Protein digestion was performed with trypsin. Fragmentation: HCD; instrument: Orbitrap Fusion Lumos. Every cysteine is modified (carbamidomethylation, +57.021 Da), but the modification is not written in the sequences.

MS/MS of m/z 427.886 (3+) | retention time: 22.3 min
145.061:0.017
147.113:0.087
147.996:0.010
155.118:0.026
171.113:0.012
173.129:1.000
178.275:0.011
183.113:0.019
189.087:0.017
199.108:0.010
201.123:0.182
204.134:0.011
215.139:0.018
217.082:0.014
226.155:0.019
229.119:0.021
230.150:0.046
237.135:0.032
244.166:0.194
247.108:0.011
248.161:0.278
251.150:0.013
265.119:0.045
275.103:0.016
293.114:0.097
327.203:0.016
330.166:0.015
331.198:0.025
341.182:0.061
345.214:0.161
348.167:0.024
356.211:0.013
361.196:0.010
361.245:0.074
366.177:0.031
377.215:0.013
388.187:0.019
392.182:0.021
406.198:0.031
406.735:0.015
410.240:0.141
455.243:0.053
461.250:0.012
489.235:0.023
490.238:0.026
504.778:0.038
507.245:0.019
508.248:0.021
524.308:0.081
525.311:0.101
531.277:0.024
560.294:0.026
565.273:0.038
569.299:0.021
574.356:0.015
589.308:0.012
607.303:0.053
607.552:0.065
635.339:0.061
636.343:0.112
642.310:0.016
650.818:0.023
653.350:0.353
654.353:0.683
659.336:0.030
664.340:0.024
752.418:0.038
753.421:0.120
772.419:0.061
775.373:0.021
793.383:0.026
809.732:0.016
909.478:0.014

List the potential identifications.
GSEVHLQADPTK
Assignment confidence: 0.99

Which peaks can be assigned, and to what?
y1 (147.113); y2 (248.161); y3 (345.214); y5 (531.277); y6 (659.336); y7 (772.419); y8 (909.478); y8++ (455.243); y9++ (504.778); y10++ (569.299); b2 (145.061); y2-H2O (230.150); y3-H2O (327.203); y6-NH3 (642.310); y10-H2O++ (560.294)
Probably co-isolated: TVEYITK/2 at m/z 427.24, with b2 (201.123); b3 (330.166); y3 (361.245); y4 (524.308); y5 (653.350); y6 (752.418)